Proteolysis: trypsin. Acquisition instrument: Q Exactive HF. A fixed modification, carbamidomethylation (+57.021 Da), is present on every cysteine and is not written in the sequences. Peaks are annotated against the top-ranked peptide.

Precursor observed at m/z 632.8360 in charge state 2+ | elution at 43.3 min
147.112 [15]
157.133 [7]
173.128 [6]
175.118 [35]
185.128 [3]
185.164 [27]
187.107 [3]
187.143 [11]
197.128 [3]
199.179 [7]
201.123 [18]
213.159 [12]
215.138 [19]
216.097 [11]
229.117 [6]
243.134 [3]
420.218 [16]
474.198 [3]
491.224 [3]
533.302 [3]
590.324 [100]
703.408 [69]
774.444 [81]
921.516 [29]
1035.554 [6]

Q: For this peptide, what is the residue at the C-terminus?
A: Residue: arginine (R).

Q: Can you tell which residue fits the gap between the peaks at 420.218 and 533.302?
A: The gap comes to 113.084. The residue that fits is leucine or isoleucine (L/I), residue mass 113.084.

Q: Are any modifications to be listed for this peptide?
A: No, none to report.

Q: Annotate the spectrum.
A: 175.12 -> y1 +R | 420.22 -> y4 +SAS | 533.30 -> y5 +L | 590.32 -> y6 +G | 703.41 -> y7 +I | 774.44 -> y8 +A | 921.52 -> y9 +F | 1035.55 -> y10 +N | 491.22 -> b5 | 474.20 -> b5-NH3 | 157.13 -> int AI-CO | 173.13 -> int LS-CO | 185.13 -> int AI | 201.12 -> int LS | 216.10 -> int TN

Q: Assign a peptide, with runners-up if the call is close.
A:
#1 GATNFAIGLSASR 0.99

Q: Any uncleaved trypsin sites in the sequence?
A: Count: 0.

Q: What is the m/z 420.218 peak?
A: m/z 420.218 is assigned as y4, that is, the last 4 residues (SASR), charge 1+.

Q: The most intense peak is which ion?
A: You are looking at y6 at m/z 590.324, which corresponds to the last 6 residues (GLSASR), charge 1+.

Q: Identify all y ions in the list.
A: y1, y4, y5, y6, y7, y8, y9 and y10.